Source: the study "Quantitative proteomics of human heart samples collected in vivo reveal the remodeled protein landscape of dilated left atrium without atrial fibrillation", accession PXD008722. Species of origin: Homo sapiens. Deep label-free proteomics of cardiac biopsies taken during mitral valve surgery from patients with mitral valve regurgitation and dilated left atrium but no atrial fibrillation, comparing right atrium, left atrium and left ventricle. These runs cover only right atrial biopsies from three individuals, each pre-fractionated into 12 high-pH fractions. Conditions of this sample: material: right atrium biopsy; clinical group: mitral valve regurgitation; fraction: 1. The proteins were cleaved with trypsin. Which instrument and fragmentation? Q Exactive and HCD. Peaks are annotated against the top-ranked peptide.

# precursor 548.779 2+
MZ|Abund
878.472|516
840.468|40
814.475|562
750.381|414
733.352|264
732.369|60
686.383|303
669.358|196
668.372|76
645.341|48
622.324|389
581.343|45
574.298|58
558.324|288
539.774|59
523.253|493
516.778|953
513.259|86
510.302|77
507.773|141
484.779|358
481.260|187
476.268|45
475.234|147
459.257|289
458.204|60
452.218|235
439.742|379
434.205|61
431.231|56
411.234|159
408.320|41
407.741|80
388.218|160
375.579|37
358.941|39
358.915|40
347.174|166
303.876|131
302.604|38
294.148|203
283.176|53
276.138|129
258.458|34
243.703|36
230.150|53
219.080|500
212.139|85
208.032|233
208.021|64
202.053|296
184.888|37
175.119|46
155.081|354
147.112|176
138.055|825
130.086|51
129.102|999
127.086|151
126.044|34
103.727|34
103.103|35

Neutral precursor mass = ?
Neutral mass = 2 × (m/z − 1.00728) = 1095.543 Da.

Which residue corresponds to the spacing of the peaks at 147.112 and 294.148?
The peaks are 147.036 apart, matching methionine (M) with oxidation with residue mass 147.035.

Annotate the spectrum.
y(1) +K (147.112); y(2) +M(ox) (294.148); y(4) +GT (452.218); y(5) +A (523.253); y(6) +V (622.324); y(7) +Q (750.381); y(8) +K (878.472); y(8)++ (439.742); y(9)++ +M(ox) (513.259); b(2) +AM(ox) (219.080); b(3) +K (347.174); b(4) +Q (475.234); b(5) +V (574.298); b(6) +A (645.341); y(1)-H2O (129.102); y(1)-NH3 (130.086); y(2)-CH4SO (230.150); y(2)-H2O (276.138); y(4)-CH4SO (388.218); y(4)-H2O (434.205); y(5)-CH4SO (459.257); y(6)-CH4SO (558.324); y(7)-CH4SO (686.383); y(7)-H2O (732.369); y(7)-NH3 (733.352); y(8)-CH4SO (814.475); y(8)-CH4SO++ (407.741); y(8)-NH3++ (431.231); y(9)-CH4SO++ (481.260); b(2)-CH4SO (155.081); b(3)-CH4SO (283.176); b(4)-CH4SO (411.234); b(4)-NH3 (458.204); b(5)-CH4SO (510.302); b(6)-CH4SO (581.343); precursor-CH4SO++ (516.778); precursor-H2O++ (539.774)

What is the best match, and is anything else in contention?
AM(ox)KQVAGTM(ox)K
Confidence: 99%

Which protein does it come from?
ATP synthase F(1) complex subunit alpha, mitochondrial (ATP5F1A, P25705), residues 425 to 434.

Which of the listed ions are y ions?
y1, y2, y4, y5, y6, y7, y8 and y9.

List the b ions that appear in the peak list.
b2, b3, b4, b5 and b6.